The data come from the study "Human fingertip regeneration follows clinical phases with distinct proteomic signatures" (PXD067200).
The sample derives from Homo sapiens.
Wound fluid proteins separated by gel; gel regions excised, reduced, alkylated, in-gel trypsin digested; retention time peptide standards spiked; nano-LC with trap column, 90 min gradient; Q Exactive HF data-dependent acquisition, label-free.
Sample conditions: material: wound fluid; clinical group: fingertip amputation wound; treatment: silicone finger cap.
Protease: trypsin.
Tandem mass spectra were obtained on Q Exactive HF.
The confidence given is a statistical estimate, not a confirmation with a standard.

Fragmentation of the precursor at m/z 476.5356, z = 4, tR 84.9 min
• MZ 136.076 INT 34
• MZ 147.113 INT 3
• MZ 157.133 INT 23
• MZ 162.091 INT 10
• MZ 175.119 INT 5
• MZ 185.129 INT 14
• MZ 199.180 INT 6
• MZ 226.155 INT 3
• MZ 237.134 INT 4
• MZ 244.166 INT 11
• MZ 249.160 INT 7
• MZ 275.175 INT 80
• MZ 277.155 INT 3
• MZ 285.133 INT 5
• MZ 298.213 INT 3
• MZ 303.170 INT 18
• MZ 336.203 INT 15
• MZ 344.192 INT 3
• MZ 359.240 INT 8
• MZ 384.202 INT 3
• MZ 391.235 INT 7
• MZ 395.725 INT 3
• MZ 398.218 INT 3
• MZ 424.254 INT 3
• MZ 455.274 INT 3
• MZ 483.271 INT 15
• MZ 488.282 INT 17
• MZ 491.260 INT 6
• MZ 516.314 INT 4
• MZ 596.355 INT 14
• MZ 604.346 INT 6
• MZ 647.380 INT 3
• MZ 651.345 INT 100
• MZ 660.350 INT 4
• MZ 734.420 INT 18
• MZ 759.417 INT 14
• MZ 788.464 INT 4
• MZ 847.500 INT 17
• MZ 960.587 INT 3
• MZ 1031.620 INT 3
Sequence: VVHFIYIAILSQKFPK (99%)
PTMs: none; Error: +0.1 ppm; Intensity explained: 37%; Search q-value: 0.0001; Organism: Homo sapiens; Stretches of unproven order: V1-H3, Q12-K13
Peak annotations:
• MZ 136.076 INT 34 <Imm-Y>
• MZ 147.113 INT 3 <y1>
• MZ 157.133 INT 23 <none>
• MZ 162.091 INT 10 <none>
• MZ 175.119 INT 5 <none>
• MZ 185.129 INT 14 <none>
• MZ 199.180 INT 6 <none>
• MZ 226.155 INT 3 <y2-H2O>
• MZ 237.134 INT 4 <none>
• MZ 244.166 INT 11 <y2>
• MZ 249.160 INT 7 <none>
• MZ 275.175 INT 80 <none>
• MZ 277.155 INT 3 <none>
• MZ 285.133 INT 5 <none>
• MZ 298.213 INT 3 <internal IAI>
• MZ 303.170 INT 18 <none>
• MZ 336.203 INT 15 <b3>
• MZ 344.192 INT 3 <internal SQK>
• MZ 359.240 INT 8 <none>
• MZ 384.202 INT 3 <internal VHF>
• MZ 391.235 INT 7 <y3>
• MZ 395.725 INT 3 <none>
• MZ 398.218 INT 3 <internal HFI>
• MZ 424.254 INT 3 <y7++>
• MZ 455.274 INT 3 <a4>
• MZ 483.271 INT 15 <b4>
• MZ 488.282 INT 17 <none>
• MZ 491.260 INT 6 <internal SQKF>
• MZ 516.314 INT 4 <y9++>
• MZ 596.355 INT 14 <b5>
• MZ 604.346 INT 6 <none>
• MZ 647.380 INT 3 <y5>
• MZ 651.345 INT 100 <none>
• MZ 660.350 INT 4 <none>
• MZ 734.420 INT 18 <y6>
• MZ 759.417 INT 14 <b6>
• MZ 788.464 INT 4 <none>
• MZ 847.500 INT 17 <y7>
• MZ 960.587 INT 3 <y8>
• MZ 1031.620 INT 3 <y9>